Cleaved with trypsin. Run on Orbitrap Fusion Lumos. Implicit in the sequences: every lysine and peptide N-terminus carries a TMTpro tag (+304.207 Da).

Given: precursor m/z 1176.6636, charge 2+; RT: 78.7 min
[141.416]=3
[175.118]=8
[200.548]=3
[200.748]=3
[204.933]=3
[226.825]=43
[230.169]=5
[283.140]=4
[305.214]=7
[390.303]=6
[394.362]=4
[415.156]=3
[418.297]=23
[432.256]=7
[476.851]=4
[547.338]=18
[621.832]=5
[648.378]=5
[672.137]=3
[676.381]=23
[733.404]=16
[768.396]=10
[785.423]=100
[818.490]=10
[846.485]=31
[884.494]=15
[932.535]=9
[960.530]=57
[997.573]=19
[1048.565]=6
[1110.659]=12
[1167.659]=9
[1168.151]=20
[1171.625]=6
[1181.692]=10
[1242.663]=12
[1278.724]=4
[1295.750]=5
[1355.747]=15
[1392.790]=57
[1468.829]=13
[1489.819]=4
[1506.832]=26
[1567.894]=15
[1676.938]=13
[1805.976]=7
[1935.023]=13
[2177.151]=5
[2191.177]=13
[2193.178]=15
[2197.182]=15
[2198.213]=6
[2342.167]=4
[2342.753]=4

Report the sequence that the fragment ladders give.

With m/z 1176.6636 and charge 2+, the precursor has a neutral mass of 2351.313 Da.

y series (read from the C-terminus; start 19.018, water plus a proton):
y1 175.118: +156.100 = R
y 432.256: +257.138 = a gap that fits R + T (order open)
y 785.423: +353.167 = a gap, left open
y 884.494: +99.071 = V
y 997.573: +113.079 = L/I
y 1110.659: +113.086 = L/I
y 1181.692: +71.033 = A
y 1295.750: +114.058 = N
y 1392.790: +97.040 = P
y 1506.832: +114.042 = N
y 1676.938: +170.106 = a gap that fits A + V, or G + L/I (order open)
y 1805.976: +129.038 = E
y 1935.023: +129.047 = E
Subtract the last y ion from the whole peptide (MH+): 417.30 = L/I with the terminal +304.21

From a start of one proton (1.007), the b ions read from the N-terminal end:
b1 418.297: +417.290 = L/I with the terminal +304.21
b2 547.338: +129.041 = E
b3 676.381: +129.043 = E
b4 733.404: +57.023 = G
b5 846.485: +113.081 = L/I
b6 960.530: +114.045 = N
b8 1171.625: +211.095 = a gap that fits N + P (order open)
b9 1242.663: +71.038 = A
b10 1355.747: +113.084 = L/I
b11 1468.829: +113.082 = L/I
b12 1567.894: +99.065 = V

These steps get as far as LEEGLNPNALLV[353.167 Da][257.138 Da]R, leaving the gaps open. Mass does not tell L from I, so L stands for either.

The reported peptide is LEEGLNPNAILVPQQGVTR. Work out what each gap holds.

353.167: PQQ, 353.170 by calculation
257.138: GVT, 257.138 by calculation
The peptide's calculated mass is 2351.313 Da.

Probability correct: 99%
Peak annotations:
m/z 175.12: y1
m/z 283.14: int PNA
m/z 305.21: intact tag
m/z 390.30: a1
m/z 418.30: b1
m/z 432.26: y4
m/z 547.34: b2
m/z 648.38: y12²⁺
m/z 676.38: b3
m/z 733.40: b4
m/z 768.40: y7-NH3
m/z 785.42: y7
m/z 818.49: a5
m/z 846.49: b5
m/z 884.49: y8
m/z 932.54: a6
m/z 960.53: b6
m/z 997.57: y9
m/z 1110.66: y10
m/z 1167.66: parent-H2O²⁺
m/z 1168.15: parent-NH3²⁺
m/z 1171.63: b8
m/z 1181.69: y11
m/z 1242.66: b9
m/z 1278.72: y12-NH3
m/z 1295.75: y12
m/z 1355.75: b10
m/z 1392.79: y13
m/z 1468.83: b11
m/z 1489.82: y14-NH3
m/z 1506.83: y14
m/z 1567.89: b12
m/z 1676.94: y16
m/z 1805.98: y17
m/z 1935.02: y18